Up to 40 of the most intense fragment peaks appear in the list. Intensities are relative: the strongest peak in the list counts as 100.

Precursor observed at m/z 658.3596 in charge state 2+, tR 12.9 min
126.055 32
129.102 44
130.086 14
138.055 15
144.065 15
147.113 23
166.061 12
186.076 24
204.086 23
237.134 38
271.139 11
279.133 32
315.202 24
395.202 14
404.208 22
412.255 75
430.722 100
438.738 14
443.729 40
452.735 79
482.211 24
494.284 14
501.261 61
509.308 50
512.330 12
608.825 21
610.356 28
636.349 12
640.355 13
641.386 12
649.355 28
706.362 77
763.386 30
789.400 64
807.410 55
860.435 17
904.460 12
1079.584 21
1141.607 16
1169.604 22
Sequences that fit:
1. VHTRPDTPPPAK, confident, 99%
PTMs: none
Error: +0.2 ppm
Taxon: Diaphorina citri
Observed mass: 1314.705 Da
Matched peaks:
452.735  b8++
706.362  b6
412.255  y4
789.400  b7-H2O
501.261  b9++
807.410  b7
509.308  y5
129.102  y1-H2O
443.729  b8-H2O++
237.134  b2
649.355  prec-H2O++
610.356  y6
315.202  y3
147.113  y1
1169.604  b11
404.208  b7++
608.825  y11++
1079.584  y10
1141.607  a11
130.086  y1-NH3
395.202  b7-H2O++
494.284  b4
904.460  b8

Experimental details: Sample: Diaphorina citri. Protease treatment was omitted before the peptides were measured. Mass spectrometer: Orbitrap Fusion Lumos.